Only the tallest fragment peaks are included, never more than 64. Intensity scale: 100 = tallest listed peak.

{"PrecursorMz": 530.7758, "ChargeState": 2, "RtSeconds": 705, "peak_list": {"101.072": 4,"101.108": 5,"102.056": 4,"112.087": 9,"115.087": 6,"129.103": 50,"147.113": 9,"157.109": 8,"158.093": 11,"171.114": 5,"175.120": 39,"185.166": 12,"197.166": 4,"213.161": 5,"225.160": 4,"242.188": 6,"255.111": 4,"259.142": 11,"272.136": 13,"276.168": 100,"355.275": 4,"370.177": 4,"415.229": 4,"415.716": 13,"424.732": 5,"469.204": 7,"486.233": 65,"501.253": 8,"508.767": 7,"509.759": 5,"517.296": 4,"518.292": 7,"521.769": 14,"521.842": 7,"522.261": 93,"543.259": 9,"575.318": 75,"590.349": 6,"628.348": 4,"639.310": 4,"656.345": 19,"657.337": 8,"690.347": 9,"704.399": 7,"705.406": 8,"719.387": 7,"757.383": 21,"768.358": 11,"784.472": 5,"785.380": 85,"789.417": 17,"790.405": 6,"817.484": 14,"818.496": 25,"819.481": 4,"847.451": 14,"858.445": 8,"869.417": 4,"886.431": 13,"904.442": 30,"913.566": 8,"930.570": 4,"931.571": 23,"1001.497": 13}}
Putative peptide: RDVDGLETR, very strong, 99%
Molecular formula: C42H73N15O17
Explained intensity: 68%
Bonds covered: 8 of 8
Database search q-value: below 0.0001
From protein: 2-oxoacid:ferredoxin oxidoreductase subunit beta (C3Y92_08660, A0A4V0YQS2)
Order not fixed by the main ion series: none
Peaks accounted for:
175.120  y1+
276.168  y2+
518.292  y4+
575.318  y5+
690.347  y6+
789.417  y7+
904.442  y8+
272.136  b2+
486.233  b4+
543.259  b5+
656.345  b6+
785.380  b7+
886.431  b8+
157.109  y1-H2O+
158.093  y1-NH3+
259.142  y2-NH3+
255.111  b2-NH3+
469.204  b4-NH3+
639.310  b6-NH3+
768.358  b7-NH3+
628.348  a6+
757.383  a7+
521.769  precursor-H2O++
522.261  precursor-NH3++
171.114  internal-GL
102.056  E immonium
112.087  R-NH3 immonium

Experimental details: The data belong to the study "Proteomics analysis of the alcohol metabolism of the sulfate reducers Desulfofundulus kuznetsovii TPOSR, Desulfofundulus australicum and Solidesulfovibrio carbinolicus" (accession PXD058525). The sample: material: cells; genotype: wild type; treatment: electron donor: methanol; dose: 20 mM; medium: sulfate basal medium with cobalt and vitamin B12; time: mid-exponential phase. Digestion of the proteins employed trypsin. Mass spectrometer: Orbitrap Exploris 480. Fragmentation method: HCD.